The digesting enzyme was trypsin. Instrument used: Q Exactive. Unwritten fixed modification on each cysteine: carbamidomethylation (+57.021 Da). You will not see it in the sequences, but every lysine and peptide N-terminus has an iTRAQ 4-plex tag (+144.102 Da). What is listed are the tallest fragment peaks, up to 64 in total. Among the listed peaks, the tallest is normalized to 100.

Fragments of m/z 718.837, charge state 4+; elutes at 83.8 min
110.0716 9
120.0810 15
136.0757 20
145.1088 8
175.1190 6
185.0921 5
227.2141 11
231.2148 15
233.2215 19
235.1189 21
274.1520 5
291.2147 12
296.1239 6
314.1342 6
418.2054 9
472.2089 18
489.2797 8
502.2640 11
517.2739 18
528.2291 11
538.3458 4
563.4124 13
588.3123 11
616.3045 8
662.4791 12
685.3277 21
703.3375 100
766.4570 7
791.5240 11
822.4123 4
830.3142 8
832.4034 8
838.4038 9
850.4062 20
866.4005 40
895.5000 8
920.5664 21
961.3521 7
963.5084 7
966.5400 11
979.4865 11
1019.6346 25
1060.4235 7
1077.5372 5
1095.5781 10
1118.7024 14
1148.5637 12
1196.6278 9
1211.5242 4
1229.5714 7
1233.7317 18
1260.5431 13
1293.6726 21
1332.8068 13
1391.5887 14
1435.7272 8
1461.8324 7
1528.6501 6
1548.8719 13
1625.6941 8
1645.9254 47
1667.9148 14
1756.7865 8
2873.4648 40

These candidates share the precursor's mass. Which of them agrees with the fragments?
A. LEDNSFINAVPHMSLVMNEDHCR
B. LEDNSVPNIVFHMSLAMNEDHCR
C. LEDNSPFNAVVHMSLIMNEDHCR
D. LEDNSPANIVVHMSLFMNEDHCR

LEDNSFINAVPHMSLVMNEDHCR, listed as A. Series b and y, matched ions: 15 for A, 7 for B, 7 for C and 7 for D.

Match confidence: 0.99
Labelled peaks: imm(H) at 110.0716; imm(F) at 120.0810; tag ion at 145.1088; y1 at 175.1190; y3 at 472.2089; b3 at 502.2640; a4 at 588.3123; b4 at 616.3045; b5-H2O at 685.3277; b5 at 703.3375; a6 at 822.4123; y6 at 830.3142; b6-H2O at 832.4034; b6 at 850.4062; y7 at 961.3521; y8 at 1060.4235; b8 at 1077.5372; b9 at 1148.5637; y10 at 1260.5431; y11 at 1391.5887; y12 at 1528.6501; y13 at 1625.6941